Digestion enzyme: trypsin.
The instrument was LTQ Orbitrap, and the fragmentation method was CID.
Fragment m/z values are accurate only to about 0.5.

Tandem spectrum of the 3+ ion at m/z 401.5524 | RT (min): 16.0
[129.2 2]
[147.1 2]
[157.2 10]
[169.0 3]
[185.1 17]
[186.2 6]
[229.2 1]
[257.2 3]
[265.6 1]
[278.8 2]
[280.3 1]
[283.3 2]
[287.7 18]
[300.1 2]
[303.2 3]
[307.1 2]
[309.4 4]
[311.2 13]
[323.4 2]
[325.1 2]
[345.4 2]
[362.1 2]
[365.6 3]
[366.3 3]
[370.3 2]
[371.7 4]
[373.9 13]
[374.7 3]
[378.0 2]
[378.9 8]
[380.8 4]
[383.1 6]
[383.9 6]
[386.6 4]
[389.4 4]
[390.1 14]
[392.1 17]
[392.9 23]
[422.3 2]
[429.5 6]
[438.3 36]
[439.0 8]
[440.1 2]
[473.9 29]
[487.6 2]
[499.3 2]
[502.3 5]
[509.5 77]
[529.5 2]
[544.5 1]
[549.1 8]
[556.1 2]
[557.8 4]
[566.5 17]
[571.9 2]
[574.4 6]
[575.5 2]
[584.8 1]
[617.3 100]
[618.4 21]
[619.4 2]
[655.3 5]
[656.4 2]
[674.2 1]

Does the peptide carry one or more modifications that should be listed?
No reportable modification.

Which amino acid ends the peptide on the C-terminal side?
K, lysine.

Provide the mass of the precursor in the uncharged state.
With 1.00728 as the proton mass, (m/z − 1.00728) × 3 = 1201.635 Da.

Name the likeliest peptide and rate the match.
1) ANAAEGEALTKK | near certain, 99%

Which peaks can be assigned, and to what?
y(1) +K	147.1
y(7)^2	373.9
y(8)^2 +E	438.3
y(9)^2 +A	473.9
y(10)^2 +A	509.5
y(11)^2 +N	566.5
b(2)-NH3	169.0
b(4)-NH3	311.2

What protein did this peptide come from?
Elongation factor 1 gamma, putative (Tb11.01.4750, Q382L7), residues 300 to 311 (not unique: other genes encoding it, 1).

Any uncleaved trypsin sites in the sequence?
Yes; the enzyme missed 1, after K11.